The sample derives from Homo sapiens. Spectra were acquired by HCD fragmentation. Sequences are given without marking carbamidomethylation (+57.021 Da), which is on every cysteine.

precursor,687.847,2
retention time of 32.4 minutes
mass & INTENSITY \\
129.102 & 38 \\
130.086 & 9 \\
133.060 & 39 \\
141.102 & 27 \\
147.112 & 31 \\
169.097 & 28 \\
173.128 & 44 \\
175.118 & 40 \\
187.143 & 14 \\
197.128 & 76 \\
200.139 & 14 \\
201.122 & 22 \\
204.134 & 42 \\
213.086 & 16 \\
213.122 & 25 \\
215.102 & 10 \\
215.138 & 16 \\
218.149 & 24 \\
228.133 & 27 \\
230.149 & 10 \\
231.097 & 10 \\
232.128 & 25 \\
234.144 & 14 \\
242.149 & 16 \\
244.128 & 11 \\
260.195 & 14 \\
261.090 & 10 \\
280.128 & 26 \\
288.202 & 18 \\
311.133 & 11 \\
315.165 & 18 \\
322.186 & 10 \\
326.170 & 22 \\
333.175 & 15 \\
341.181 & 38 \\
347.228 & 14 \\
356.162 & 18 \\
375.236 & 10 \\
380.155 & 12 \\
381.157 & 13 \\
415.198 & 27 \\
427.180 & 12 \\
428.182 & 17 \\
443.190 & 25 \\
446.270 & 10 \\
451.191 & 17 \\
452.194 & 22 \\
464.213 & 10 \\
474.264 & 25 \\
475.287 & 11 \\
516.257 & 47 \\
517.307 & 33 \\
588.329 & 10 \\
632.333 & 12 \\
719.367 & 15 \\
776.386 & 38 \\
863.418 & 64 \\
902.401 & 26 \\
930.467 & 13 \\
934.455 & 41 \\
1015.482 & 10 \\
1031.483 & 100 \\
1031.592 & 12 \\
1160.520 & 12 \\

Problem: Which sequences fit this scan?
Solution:
- LTEPASGSDAASIR [0.99]

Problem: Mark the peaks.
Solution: 197.128 -> b2-H2O, 863.418 -> y9, 516.257 -> y11(2+), 934.455 -> y10, 175.118 -> y1, 776.386 -> y8, 517.307 -> y5, 326.170 -> b3-H2O, 288.202 -> y2, 215.138 -> b2, 719.367 -> y7, 187.143 -> a2, 632.333 -> y6, 446.270 -> y4, 375.236 -> y3

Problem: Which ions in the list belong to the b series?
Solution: b2.